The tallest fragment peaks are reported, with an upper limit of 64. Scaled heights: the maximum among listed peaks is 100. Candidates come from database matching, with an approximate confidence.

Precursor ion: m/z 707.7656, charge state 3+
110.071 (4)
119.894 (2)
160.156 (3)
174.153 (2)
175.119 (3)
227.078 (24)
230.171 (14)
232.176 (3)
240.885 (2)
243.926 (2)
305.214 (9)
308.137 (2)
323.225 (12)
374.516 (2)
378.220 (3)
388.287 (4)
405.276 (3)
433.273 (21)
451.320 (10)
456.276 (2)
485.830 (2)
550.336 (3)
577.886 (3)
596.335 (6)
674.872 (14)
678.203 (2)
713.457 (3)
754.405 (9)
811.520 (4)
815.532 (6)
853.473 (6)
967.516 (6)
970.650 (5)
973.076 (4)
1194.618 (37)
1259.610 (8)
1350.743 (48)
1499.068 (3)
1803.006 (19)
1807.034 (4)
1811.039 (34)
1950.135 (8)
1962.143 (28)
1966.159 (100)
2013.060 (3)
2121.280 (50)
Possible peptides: {"[+304.2071]-QYTGVNAISK[+304.2071]K[+304.2071]": "probable, 90%"}
Mods: a TMTpro tag on the N-terminus, a TMTpro tag on K10 and a TMTpro tag on K11
Precursor error: -1.2 ppm
Explained intensity: 24%
Bonds covered: 7 of 10
From protein: Actin-related protein 3 (Actr3, Q4V7C7)
Protein positions: 255-265
Protein's organism: Rattus norvegicus
Identified fragments:
cleaved tag 305.214
a1 405.276
b1 433.273
y1 451.320
y3^2+ 485.830
y5^2+ 577.886
b2 596.335
b4 754.405
b5 853.473
b6 967.516
y3 970.650
parent 2121.280

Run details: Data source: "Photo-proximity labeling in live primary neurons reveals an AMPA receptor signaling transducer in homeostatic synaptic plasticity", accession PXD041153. The sample material stems from Rattus norvegicus. Photo-proximity labeling with antibody-conjugated flavin photocatalysts was used in live primary rat neurons to biotinylate and recover proteins near the GluA1 subunit of AMPA receptors. Enriched proteins were quantified by TMT multiplexed proteomics to find interactors, leading to a calcium sensor involved in homeostatic plasticity. Proteins were subjected to digestion with trypsin. MS used: Orbitrap Exploris 480. Fragment peaks have been charge-reduced to 1+ wherever their charge could be determined.